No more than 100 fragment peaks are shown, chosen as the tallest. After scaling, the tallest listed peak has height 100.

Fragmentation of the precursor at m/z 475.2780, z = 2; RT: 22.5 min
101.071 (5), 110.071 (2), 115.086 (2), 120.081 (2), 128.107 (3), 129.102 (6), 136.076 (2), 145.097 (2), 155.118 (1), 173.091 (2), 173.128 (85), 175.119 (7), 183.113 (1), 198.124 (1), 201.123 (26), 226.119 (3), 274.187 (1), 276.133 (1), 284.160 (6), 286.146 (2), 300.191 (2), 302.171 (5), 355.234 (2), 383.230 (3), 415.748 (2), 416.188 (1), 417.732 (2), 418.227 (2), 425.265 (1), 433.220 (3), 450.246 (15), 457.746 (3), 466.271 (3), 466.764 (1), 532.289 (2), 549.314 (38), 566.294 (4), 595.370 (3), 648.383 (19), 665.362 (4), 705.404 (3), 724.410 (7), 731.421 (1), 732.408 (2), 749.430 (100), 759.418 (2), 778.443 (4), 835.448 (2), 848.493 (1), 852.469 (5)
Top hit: TVTVVFQR (almost certain)
Mods: none | Chemical formula: C43H72N12O12 | Calculated monoisotopic mass: 948.5393 Da | Mass error: +2.3 ppm | Explained intensity: 82% | Stretches of unproven order: F6-Q7
Marked peaks: 101.071 = Imm-Q; 120.081 = Imm-F; 173.128 = a_2; 175.119 = y_1; 183.113 = b_2-H2O; 201.123 = b_2; 276.133 = internal FQ; 284.160 = b_3-H2O; 300.191 = internal VTV; 302.171 = b_3; 383.230 = b_4-H2O; 415.748 = y_7-H2O++; 433.220 = y_3-NH3; 450.246 = y_3; 466.271 = precursor-H2O++; 466.764 = precursor-NH3++; 532.289 = y_4-NH3; 549.314 = y_4; 648.383 = y_5; 731.421 = y_6-H2O; 732.408 = y_6-NH3; 749.430 = y_6; 848.493 = y_7

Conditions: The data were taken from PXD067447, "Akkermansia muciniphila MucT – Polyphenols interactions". Sample species: Akkermansia muciniphila ATCC BAA-835. Experimental condition: strain: MucT (ATCC BAA-835); material: cells; medium: basal medium; treatment: vehicle control; time: 12 h. The enzyme used for digestion was trypsin. Note that the data were acquired on Orbitrap Exploris 480 with HCD fragmentation.